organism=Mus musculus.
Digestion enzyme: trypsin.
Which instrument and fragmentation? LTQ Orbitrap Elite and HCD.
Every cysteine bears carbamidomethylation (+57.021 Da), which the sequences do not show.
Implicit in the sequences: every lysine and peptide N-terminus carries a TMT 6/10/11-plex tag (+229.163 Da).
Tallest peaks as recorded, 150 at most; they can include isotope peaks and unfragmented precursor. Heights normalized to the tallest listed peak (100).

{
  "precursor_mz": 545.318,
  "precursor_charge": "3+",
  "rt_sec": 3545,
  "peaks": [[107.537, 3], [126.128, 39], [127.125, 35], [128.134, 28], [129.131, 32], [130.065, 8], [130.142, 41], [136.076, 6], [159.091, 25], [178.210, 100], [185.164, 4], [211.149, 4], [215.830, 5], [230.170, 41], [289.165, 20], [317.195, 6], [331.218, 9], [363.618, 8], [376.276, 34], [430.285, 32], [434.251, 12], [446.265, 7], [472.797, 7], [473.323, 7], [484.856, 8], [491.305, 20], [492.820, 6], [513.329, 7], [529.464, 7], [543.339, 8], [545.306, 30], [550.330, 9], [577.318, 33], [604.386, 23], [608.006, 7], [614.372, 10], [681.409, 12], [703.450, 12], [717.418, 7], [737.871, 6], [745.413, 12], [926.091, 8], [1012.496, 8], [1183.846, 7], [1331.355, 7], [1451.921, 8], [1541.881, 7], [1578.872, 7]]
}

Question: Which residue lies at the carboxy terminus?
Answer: Lysine (K)

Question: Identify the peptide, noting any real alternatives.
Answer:
* TVM[Oxidation]PAWVIDK, 99%

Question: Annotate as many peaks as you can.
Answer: 130.142 = reporter ion | 230.170 = tag ion | 126.128 = reporter ion | 127.125 = reporter ion | 376.276 = y1 | 577.318 = b3 | 430.285 = b2 | 129.131 = reporter ion | 128.134 = reporter ion | 159.091 = immonium W | 604.386 = y3 | 491.305 = y2 | 703.450 = y4 | 681.409 = b5-CH4SO | 745.413 = b5 | 331.218 = b1 | 717.418 = a5

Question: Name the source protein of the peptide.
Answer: NAD(P)H oxidoreductase RTN4IP1, mitochondrial (Rtn4ip1, Q924D0), residues 41 to 50.

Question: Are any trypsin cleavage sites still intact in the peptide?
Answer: No.

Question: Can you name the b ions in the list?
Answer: b1, b2, b3 and b5.